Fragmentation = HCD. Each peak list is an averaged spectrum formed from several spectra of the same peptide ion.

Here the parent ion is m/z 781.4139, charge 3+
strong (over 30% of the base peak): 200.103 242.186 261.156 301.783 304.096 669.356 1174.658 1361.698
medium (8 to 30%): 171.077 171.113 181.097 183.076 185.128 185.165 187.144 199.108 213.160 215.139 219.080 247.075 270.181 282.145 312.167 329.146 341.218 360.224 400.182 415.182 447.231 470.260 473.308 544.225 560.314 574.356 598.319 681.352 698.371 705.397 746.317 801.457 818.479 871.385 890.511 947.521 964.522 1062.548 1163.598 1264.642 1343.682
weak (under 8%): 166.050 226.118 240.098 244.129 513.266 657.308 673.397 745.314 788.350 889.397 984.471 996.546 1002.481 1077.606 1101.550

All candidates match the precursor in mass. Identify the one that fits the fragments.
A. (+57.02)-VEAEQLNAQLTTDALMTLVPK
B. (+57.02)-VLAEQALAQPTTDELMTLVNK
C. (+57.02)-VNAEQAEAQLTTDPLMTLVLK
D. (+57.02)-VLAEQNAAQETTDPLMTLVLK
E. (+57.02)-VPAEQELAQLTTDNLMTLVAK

Answer: B
The matched b and y ions number 0 for A, 17 for B, 0 for C, 4 for D and 0 for E.

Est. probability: 99%
Peak assignments: 261.156 -> y2, 360.224 -> y3, 473.308 -> y4, 574.356 -> y5, 705.397 -> y6, 818.479 -> y7, 947.521 -> y8, 1062.548 -> y9, 1163.598 -> y10, 1264.642 -> y11, 1361.698 -> y12, 681.352 -> y12 2+, 270.181 -> b2, 341.218 -> b3, 470.260 -> b4, 598.319 -> b5, 669.356 -> b6, 244.129 -> y2-NH3, 801.457 -> y7-NH3, 1343.682 -> y12-H2O, 242.186 -> a2, 171.113 -> internal PT-CO, 181.097 -> internal PT-H2O, 185.128 -> internal LA, 185.165 -> internal LV-CO, 187.144 -> internal TL-CO, 199.108 -> internal PT, 200.103 -> internal QA, 213.160 -> internal LV, 215.139 -> internal TL, 226.118 -> internal QP, 329.146 -> internal AEQ, 400.182 -> internal AEQA, 415.182 -> internal PTTD, 544.225 -> internal PTTDE, 657.308 -> internal PTTDEL